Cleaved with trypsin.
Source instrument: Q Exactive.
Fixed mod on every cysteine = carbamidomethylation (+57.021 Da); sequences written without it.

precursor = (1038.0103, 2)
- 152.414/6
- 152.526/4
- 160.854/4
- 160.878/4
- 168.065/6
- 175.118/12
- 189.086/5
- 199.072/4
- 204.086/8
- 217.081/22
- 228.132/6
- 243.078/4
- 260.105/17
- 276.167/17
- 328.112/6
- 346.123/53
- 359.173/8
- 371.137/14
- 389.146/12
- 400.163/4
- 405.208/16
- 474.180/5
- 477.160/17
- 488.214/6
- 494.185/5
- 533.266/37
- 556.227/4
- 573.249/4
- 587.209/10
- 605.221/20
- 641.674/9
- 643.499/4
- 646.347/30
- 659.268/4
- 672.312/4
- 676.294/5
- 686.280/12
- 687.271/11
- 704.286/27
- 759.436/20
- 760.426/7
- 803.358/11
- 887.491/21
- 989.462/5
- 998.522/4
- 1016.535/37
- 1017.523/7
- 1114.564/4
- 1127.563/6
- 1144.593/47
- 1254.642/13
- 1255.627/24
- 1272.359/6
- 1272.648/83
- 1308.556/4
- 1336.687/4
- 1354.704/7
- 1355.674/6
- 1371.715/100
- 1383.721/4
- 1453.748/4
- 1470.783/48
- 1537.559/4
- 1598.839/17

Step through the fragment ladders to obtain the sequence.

Precursor (2+) at m/z 1038.0103: neutral mass 2074.006 Da.

y ladder, read from the C-terminal end, beginning with water plus a proton (19.018):
y1 175.118: +156.100 = R
y2 276.167: +101.049 = T
y3 405.208: +129.041 = E
y4 533.266: +128.058 = Q
y5 646.347: +113.081 = L/I
y6 759.436: +113.089 = L/I
y7 887.491: +128.055 = Q
y8 1016.535: +129.044 = E
y9 1144.593: +128.058 = Q
y10 1272.648: +128.055 = Q
y11 1371.715: +99.067 = V
y12 1470.783: +99.068 = V
y13 1598.839: +128.056 = Q
Last y ion to MH+: 476.17 = a gap (residues unknown)

The b series is read from the N-terminus and starts from a proton (1.007):
b2 217.081: +216.074 = a gap that fits D + T, or E + S (order open)
b3 346.123: +129.042 = E
b4 477.160: +131.037 = M
b5 605.221: +128.061 = Q
b6 704.286: +99.065 = V
b7 803.358: +99.072 = V

Combined: <216.074>EMQVVQQEQLLQETR. These steps give only the mass of each gap. Read L as L or I.

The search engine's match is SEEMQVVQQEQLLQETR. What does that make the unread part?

216.074 Da is SE, whose residues add up to 216.075.
Peptide mass: 2074.000 Da (calculated).

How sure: 0.99
Annotated peaks:
175.118,y1+
189.086,a2+
199.072,b2-H2O+
217.081,b2+
228.132,int(QV)
260.105,int(MQ)
276.167,y2+
328.112,b3-H2O+
346.123,b3+
359.173,int(MQV)
371.137,int(EMQ-H2O)
389.146,int(EMQ)
405.208,y3+
477.160,b4+
488.214,int(EMQV)
533.266,y4+
587.209,b5-H2O+
605.221,b5+
646.347,y5+
676.294,a6+
686.280,b6-H2O+
704.286,b6+
759.436,y6+
803.358,b7+
887.491,y7+
998.522,y8-H2O+
1016.535,y8+
1127.563,y9-NH3+
1144.593,y9+
1254.642,y10-H2O+
1255.627,y10-NH3+
1272.648,y10+
1371.715,y11+
1453.748,y12-NH3+
1470.783,y12+
1598.839,y13+